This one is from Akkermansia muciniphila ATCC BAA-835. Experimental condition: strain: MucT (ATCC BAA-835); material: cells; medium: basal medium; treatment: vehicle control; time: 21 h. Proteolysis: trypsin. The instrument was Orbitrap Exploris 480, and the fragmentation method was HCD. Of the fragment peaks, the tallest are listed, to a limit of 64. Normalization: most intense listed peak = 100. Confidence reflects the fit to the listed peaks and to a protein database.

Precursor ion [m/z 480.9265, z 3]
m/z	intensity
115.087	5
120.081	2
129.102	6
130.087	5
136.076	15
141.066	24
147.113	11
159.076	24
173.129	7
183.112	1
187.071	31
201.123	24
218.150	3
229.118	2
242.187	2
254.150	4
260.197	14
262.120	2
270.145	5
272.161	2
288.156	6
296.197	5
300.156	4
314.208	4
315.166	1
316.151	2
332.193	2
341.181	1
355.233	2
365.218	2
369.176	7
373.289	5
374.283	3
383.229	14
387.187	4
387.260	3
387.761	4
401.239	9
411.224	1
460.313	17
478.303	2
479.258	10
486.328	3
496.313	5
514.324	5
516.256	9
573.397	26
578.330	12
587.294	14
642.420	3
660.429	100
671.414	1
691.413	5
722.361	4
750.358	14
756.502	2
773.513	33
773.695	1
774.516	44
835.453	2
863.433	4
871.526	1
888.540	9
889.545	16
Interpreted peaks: 147.113 -> y1 | 218.150 -> y2 | 332.193 -> y3 | 479.258 -> y4 | 578.330 -> y5 | 691.413 -> y6 | 516.256 -> b4 | 587.294 -> b5 | 750.358 -> b6 | 863.433 -> b7 | 129.102 -> y1-H2O | 130.087 -> y1-NH3 | 201.123 -> y2-NH3 | 315.166 -> y3-NH3 | 722.361 -> a6 | 120.081 -> Imm-F | 136.076 -> Imm-Y
Suggested sequence: RPFDAYLVFNAK, probability 99%
Intensity explained: 23%
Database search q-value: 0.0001
From protein: DNA topoisomerase (Amuc_0898, B2UQJ6)
Position in protein: 803-814
Measured neutral mass: 1439.758 Da
Order not fixed by the main ion series: R1-D4
Likely co-fragmented peptide: ADISLSLLK (2+), giving 187.071 -> b2 | 260.197 -> y2 | 300.156 -> b3 | 387.187 -> b4 | 460.313 -> y4 | 573.397 -> y5 | 660.429 -> y6 | 773.513 -> y7 | 888.540 -> y8